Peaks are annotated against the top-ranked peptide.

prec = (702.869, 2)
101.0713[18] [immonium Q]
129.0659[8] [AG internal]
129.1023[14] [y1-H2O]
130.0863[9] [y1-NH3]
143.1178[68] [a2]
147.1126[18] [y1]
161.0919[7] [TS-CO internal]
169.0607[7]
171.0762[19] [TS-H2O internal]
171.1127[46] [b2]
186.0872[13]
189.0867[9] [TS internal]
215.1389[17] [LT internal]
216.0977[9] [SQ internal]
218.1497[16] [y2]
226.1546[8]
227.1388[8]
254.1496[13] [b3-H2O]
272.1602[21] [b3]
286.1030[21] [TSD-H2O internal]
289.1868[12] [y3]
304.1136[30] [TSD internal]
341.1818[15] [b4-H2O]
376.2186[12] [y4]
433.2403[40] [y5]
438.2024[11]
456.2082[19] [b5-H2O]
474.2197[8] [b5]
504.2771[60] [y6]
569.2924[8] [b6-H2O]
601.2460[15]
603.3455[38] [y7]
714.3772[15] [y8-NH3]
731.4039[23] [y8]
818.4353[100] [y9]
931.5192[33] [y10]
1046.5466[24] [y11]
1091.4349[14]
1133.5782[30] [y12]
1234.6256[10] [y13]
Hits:
- GLTSDLSQVAGSAAK | 99%
Modified residues: none | Theoretical neutral mass: 1403.7256 Da | Matched intensity: 91% | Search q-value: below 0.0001 | Protein match: Eukaryotic translation initiation factor 3 subunit F (EIF3F, A0A8C4EMY2) | Residues: 273-287 | Neutral mass: 1403.723 Da | Order not fixed by the main ion series: G1-L2

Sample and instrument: In terms of species, the sample is from Dicentrarchus labrax. Sample conditions: material: liver; time: 85 days of feeding. The protein sample was treated with trypsin for digestion. Source instrument: Q Exactive.